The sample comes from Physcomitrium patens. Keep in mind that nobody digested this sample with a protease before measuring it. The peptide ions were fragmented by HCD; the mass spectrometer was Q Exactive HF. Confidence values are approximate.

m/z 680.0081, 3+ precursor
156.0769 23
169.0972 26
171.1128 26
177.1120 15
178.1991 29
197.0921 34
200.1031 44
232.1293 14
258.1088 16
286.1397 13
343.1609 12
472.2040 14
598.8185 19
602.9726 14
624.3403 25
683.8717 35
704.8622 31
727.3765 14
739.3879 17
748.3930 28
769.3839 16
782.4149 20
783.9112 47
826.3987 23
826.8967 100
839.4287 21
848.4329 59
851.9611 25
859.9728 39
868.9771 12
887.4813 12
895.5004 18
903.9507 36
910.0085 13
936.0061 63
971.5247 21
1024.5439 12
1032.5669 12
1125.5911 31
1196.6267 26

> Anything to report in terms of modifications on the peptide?
Yes: acetylation on the N-terminus.

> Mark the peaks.
848.4329 [y15^2+] | 783.9112 [y14^2+] | 200.1031 [internal-AQ] | 903.9507 [y16-NH3^2+] | 683.8717 [y12^2+] | 197.0921 [b2-H2O] | 1125.5911 [y9] | 748.3930 [y13^2+] | 171.1128 [internal-GL] | 1196.6267 [y10] | 156.0769 [y1] | 839.4287 [y15-H2O^2+] | 782.4149 [y6] | 598.8185 [y10^2+] | 895.5004 [y7] | 739.3879 [y13-H2O^2+] | 258.1088 [internal-QE] | 472.2040 [b4] | 343.1609 [b3] | 1024.5439 [y8]

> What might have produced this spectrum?
(ac)-TAQEAEGLATELEQQKLH (0.99)

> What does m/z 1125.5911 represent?
You are looking at y9 at m/z 1125.5911, which corresponds to the last 9 residues (TELEQQKLH), charge 1+.

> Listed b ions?
b3 and b4.

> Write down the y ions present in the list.
y1, y6, y7, y8, y9, y10, y12, y13, y14 and y15.

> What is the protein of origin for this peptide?
NAC-A/B domain-containing protein (LOC112285852, A0A2K1K7Z6), residues 2 to 19.